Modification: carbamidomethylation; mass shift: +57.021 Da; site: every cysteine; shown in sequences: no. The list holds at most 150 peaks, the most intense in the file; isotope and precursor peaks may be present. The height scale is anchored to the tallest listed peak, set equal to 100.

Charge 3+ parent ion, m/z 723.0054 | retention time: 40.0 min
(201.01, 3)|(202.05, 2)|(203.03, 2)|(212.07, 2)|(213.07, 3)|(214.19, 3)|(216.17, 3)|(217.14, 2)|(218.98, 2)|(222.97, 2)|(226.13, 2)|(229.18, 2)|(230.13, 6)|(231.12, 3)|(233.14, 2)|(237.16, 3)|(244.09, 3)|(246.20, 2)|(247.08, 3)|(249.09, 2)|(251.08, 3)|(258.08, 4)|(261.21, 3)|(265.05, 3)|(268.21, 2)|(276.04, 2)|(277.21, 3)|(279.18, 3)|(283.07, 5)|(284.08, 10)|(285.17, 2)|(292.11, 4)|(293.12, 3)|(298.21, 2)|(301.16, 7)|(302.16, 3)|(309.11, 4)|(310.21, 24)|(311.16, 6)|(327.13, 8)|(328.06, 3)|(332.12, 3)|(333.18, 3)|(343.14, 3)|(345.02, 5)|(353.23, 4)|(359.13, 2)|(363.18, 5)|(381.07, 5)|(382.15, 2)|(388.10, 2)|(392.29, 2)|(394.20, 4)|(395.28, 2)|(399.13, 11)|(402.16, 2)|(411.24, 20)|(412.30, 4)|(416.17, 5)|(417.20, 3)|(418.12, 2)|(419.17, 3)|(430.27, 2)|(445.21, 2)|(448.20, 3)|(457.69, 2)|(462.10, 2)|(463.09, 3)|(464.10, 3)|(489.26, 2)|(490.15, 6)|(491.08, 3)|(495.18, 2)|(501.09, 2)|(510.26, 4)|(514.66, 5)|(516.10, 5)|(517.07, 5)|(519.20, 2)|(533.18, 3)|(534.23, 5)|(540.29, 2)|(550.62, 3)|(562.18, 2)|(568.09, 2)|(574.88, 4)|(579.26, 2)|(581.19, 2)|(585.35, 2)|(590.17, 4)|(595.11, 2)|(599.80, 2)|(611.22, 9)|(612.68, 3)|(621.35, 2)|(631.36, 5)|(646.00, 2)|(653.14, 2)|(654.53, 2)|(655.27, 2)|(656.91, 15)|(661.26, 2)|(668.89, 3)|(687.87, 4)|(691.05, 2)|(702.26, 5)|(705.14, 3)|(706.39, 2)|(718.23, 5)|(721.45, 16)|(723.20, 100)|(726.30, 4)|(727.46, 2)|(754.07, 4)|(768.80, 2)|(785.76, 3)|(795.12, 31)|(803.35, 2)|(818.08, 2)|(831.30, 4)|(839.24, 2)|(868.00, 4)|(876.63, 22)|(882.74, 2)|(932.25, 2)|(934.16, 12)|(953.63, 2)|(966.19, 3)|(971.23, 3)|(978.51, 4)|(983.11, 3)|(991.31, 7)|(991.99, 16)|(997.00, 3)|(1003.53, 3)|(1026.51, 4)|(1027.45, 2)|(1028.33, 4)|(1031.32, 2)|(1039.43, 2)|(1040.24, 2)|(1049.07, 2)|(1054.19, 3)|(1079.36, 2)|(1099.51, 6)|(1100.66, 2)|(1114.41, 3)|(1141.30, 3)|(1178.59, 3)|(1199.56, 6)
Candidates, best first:
#1 ANDDYFEGRPYLDTVTYK (confidence 0.99)
PTMs: none | Elemental formula: C98H139N23O33 | Intensity explained: 27% | Cleavages seen: 9 of 17 | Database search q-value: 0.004 | Source protein: Oligopeptide-binding protein AppA (appA, P42061) | Location: 226-243 | Organism: Bacillus subtilis | Precursor neutral mass: 2165.994 Da | Specificity: one end was not made by the enzyme | Stretches of unproven order: A1-D3, F6-E7, G8-R9, P10-D13, Y17-K18
Fragment ions: 310.21 y2, 411.24 y3, 510.26 y4, 611.22 y5, 1099.51 y9, 656.91 y11++, 795.12 y13++, 876.63 y14++, 934.16 y15++, 301.16 b3, 416.17 b4, 579.26 b5, 394.20 y3-NH3, 283.07 b3-H2O, 284.08 b3-NH3, 399.13 b4-NH3, 562.18 b5-NH3, 412.30 y3 isotope, 1100.66 y9 isotope

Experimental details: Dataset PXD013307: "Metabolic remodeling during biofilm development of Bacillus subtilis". Material from Bacillus subtilis subsp. subtilis NCIB 3610 = ATCC 6051 = DSM 10 was analysed. Enzymatic digestion was performed using trypsin. Dissociation method: HCD. Fragment m/z values are accurate only to about 0.5.